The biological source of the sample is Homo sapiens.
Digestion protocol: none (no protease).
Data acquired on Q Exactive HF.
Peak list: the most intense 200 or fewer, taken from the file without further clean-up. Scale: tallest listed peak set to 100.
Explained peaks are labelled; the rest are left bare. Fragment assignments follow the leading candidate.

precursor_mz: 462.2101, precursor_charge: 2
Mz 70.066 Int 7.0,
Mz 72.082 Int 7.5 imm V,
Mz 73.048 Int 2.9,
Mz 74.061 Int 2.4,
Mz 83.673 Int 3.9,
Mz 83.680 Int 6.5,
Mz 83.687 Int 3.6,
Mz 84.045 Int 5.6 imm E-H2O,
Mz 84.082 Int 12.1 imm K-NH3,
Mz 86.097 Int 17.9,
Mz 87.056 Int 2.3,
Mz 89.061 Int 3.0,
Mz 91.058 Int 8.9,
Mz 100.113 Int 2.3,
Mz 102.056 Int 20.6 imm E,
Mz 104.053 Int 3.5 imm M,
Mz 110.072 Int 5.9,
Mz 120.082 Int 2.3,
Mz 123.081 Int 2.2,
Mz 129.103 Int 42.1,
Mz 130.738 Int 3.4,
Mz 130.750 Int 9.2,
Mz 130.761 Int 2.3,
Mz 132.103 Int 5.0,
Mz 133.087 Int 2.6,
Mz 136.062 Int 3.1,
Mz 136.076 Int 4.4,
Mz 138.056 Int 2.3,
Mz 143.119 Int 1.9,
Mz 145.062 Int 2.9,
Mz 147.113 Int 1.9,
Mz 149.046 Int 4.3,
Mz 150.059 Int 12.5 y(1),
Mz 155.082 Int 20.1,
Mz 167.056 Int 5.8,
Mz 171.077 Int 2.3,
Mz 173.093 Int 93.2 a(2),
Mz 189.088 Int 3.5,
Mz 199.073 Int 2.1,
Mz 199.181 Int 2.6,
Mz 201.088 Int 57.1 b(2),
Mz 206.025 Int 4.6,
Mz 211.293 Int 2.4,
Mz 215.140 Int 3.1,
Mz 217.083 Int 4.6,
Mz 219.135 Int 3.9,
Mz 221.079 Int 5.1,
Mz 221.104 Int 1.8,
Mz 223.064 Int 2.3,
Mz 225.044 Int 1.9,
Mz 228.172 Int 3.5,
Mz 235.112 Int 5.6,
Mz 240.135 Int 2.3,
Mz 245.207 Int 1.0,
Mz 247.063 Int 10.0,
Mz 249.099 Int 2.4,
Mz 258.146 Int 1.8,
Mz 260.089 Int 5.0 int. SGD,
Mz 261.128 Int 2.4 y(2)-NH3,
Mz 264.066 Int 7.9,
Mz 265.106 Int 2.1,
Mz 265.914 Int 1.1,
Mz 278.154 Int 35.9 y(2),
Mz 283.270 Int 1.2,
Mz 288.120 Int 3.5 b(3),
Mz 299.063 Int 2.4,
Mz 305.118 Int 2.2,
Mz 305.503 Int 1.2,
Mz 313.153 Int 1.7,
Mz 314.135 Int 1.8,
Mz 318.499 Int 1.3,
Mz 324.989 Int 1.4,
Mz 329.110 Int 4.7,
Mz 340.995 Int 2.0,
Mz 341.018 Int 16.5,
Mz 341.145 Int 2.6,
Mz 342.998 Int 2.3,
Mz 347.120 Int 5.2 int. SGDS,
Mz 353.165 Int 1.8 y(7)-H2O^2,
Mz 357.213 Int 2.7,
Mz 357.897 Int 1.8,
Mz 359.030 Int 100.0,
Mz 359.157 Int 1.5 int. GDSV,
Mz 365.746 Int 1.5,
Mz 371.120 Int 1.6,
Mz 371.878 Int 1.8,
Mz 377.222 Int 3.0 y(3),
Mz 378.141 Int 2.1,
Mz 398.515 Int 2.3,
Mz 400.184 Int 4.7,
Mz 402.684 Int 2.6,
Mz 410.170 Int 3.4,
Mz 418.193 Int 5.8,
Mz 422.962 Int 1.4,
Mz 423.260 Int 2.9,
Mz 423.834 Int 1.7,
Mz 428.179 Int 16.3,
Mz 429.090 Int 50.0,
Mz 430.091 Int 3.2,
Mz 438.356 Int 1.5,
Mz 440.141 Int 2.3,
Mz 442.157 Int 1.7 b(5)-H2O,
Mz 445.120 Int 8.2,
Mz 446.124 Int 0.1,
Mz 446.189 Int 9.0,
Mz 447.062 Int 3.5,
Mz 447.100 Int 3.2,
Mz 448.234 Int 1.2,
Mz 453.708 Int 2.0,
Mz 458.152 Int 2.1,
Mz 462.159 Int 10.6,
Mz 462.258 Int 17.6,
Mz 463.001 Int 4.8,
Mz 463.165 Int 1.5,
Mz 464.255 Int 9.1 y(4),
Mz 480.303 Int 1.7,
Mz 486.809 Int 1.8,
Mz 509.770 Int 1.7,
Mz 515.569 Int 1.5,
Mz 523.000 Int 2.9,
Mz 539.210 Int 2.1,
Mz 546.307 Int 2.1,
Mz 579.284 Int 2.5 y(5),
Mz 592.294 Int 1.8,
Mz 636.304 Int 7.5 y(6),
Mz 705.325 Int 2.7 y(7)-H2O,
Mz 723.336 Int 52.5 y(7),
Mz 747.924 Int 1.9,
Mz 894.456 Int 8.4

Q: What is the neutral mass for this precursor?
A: 922.406 Da, calculated as (m/z − 1.00728) × 2.

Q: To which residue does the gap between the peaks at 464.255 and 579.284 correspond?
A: Here the gap is 115.029, a match for aspartate (D) with its residue mass of 115.027.

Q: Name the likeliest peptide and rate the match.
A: AESGDSVKM, 0.99